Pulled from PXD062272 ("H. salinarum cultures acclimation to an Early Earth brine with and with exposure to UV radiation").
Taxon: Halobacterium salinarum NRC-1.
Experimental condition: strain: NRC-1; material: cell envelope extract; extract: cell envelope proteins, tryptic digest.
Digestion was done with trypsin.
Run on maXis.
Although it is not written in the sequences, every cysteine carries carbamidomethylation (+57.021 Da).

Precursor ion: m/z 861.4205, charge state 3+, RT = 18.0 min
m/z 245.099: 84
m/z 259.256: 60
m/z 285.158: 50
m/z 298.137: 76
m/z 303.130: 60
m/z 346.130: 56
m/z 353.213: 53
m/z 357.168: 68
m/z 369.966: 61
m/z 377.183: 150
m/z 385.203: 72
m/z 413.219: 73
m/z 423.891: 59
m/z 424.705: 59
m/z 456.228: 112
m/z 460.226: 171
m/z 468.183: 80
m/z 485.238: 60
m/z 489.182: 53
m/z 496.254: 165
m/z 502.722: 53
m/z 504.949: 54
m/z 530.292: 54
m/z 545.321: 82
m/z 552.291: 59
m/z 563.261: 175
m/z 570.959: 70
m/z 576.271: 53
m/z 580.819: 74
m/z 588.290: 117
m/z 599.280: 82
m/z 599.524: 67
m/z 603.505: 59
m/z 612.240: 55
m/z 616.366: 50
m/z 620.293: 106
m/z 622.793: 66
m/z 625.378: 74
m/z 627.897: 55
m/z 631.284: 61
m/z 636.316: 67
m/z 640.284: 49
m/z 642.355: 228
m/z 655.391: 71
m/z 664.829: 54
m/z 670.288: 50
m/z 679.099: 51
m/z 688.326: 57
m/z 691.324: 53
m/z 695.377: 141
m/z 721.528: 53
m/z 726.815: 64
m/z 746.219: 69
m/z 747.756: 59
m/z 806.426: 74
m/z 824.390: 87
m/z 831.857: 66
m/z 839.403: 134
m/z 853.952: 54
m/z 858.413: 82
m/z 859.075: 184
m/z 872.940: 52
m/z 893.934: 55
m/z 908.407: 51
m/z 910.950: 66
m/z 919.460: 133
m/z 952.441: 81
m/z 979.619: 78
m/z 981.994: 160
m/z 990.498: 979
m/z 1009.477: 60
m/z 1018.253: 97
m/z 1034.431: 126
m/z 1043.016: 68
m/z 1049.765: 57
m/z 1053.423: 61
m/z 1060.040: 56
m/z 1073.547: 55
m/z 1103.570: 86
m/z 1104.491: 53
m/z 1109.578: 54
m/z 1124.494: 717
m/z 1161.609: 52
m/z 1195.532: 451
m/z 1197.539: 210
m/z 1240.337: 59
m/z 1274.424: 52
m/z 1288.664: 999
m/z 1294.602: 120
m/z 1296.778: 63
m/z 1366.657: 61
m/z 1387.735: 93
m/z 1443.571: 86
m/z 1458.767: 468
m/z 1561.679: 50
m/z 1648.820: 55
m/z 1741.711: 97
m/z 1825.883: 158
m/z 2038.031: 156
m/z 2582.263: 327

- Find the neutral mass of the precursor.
  2581.240 Da [(m/z − 1.00728) × 3].

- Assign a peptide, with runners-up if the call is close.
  {"RVDTAVYNAINAVAN(deam)GNFAGGETTR": "very strong"}

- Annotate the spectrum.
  {"620.293": "y6", "691.324": "y7", "952.441": "y9", "1009.477": "y10", "1124.494": "y11", "1195.532": "y12", "1294.602": "y13", "642.355": "b6", "919.460": "b8", "990.498": "b9", "1103.570": "b10", "552.291": "b10++", "1288.664": "b12", "1387.735": "b13", "1458.767": "b14", "872.940": "b17++", "981.994": "b19++", "636.316": "b12-NH3++", "2582.263": "precursor", "377.183": "internal-VYN"}

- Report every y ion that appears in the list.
  y6, y7, y9, y10, y11, y12 and y13.